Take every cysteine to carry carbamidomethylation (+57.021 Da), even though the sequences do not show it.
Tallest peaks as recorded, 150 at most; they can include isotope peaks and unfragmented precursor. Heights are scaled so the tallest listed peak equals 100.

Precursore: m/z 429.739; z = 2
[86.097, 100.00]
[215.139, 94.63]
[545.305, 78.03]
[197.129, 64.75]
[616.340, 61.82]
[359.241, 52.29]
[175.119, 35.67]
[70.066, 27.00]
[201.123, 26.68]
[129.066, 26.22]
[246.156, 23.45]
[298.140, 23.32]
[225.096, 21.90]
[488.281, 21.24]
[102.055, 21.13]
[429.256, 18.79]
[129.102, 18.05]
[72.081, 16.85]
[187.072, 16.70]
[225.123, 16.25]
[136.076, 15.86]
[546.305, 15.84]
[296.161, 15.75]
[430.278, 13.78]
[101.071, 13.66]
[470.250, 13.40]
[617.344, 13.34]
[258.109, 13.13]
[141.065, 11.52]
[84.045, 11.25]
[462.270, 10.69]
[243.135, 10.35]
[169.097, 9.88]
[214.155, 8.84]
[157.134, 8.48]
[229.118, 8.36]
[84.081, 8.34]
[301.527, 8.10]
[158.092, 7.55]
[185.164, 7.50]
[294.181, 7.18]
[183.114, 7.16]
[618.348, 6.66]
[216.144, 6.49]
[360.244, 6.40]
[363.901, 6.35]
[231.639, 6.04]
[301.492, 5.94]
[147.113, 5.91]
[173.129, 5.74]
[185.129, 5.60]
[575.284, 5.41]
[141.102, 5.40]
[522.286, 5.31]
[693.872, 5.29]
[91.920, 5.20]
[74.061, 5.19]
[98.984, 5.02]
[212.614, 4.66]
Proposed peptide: ELAGELAR 99%
Bond coverage: 6 of 7
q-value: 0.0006
Protein match: Tryptophan synthase alpha chain (trpA, A0ABY6I5R6)
Species: Streptomyces peucetius
Neutral mass: 857.463 Da
Residues whose order the peaks leave open: E1-L2
Fragment matches:
84.045  imm. E-H2O
86.097  imm. L/I
101.071  internal AG-CO
102.055  a1
129.066  internal AG
157.134  internal LA-CO
158.092  y1-NH3
175.119  y1
185.129  internal LA
187.072  internal GE
215.139  a2
216.144  a2 iso1
225.123  b2-H2O
243.135  b2
246.156  y2
258.109  internal AGE
296.161  b3-H2O
359.241  y3
360.244  y3 iso1
488.281  y4
545.305  y5
546.305  y5 iso1
616.340  y6
617.344  y6 iso1
618.348  y6 iso2

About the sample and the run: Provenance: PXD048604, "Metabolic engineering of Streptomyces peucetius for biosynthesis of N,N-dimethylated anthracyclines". The sample is from Streptomyces peucetius subsp. caesius. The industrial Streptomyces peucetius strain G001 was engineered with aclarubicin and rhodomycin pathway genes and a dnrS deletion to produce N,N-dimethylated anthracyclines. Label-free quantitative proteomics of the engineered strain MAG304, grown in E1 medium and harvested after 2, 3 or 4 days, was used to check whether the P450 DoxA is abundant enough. Protein cleavage by trypsin. MS instrument: Q Exactive HF | fragmentation: HCD.